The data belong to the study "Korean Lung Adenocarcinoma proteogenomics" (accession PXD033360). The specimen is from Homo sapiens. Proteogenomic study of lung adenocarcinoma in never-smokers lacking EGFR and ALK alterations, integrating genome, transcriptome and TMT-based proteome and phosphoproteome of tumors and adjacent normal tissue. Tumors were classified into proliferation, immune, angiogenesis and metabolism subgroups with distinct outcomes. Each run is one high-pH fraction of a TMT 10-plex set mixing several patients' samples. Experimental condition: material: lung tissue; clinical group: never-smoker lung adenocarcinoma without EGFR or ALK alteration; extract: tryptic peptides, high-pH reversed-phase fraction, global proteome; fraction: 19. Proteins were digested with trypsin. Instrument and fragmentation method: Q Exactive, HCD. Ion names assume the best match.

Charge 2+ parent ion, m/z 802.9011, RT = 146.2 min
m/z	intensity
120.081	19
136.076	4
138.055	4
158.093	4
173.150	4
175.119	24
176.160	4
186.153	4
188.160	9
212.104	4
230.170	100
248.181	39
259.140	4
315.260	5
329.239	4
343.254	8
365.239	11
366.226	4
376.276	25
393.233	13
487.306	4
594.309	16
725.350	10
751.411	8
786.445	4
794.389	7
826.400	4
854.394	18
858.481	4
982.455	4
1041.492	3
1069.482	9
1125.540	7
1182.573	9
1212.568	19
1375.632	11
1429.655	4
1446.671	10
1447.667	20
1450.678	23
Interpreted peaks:
m/z 175.119: y1
m/z 751.411: y6
m/z 1125.540: y9
m/z 1212.568: y10
m/z 393.233: b1
m/z 594.309: b3
m/z 725.350: b4
m/z 854.394: b5
m/z 982.455: b6
m/z 1069.482: b7
m/z 1182.573: b8
m/z 158.093: y1-NH3
m/z 259.140: y2-NH3
m/z 365.239: a1
m/z 826.400: a5
m/z 1041.492: a7
m/z 794.389: precursor-NH3++
m/z 120.081: immonium F
m/z 136.076: immonium Y
m/z 230.170: tag ion
Possible sequences: {"(tmt)-YSNMEQSLFTR": 0.99}
Modifications: a TMT 6/10/11-plex tag on the N-terminus
Formula: C67[13C]4H110N17[15N]O22S
Precursor error: +0.6 ppm
Intensity explained: 61%
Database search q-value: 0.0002